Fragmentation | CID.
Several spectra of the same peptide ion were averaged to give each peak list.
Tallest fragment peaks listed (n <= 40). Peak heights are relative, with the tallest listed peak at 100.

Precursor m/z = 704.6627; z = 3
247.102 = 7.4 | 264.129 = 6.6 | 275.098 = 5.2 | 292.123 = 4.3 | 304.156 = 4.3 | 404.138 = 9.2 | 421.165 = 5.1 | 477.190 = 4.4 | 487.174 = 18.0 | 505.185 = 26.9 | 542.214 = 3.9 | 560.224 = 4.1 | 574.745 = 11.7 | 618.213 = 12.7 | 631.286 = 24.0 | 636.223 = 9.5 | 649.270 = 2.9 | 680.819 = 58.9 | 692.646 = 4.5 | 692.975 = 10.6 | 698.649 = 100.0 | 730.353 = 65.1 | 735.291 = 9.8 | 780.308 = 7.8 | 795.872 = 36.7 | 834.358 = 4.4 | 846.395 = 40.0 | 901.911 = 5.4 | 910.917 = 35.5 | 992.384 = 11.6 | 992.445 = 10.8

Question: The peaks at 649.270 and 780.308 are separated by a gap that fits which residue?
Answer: The match is methionine (M): gap 131.038, residue mass 131.040.

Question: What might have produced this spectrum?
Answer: QYETMVVLRPDMSEEER
Confidence: 99%

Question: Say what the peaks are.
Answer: 304.156 -> y_2, 649.270 -> y_5, 780.308 -> y_6, 992.384 -> y_8, 574.745 -> y_9^2, 631.286 -> y_10^2, 680.819 -> y_11^2, 730.353 -> y_12^2, 795.872 -> y_13^2, 846.395 -> y_14^2, 910.917 -> y_15^2, 992.445 -> y_16^2, 292.123 -> b_2, 421.165 -> b_3, 901.911 -> y_15-H2O^2, 275.098 -> b_2-NH3, 404.138 -> b_3-NH3, 505.185 -> b_4-NH3, 636.223 -> b_5-NH3, 735.291 -> b_6-NH3, 834.358 -> b_7-NH3, 264.129 -> a_2, 698.649 -> p-H2O^3

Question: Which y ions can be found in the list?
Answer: y2, y5, y6, y8, y9, y10, y11, y12, y13, y14, y15 and y16.

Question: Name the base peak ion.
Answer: Peak m/z 698.649 -> p-H2O^3: the whole peptide after loss of water.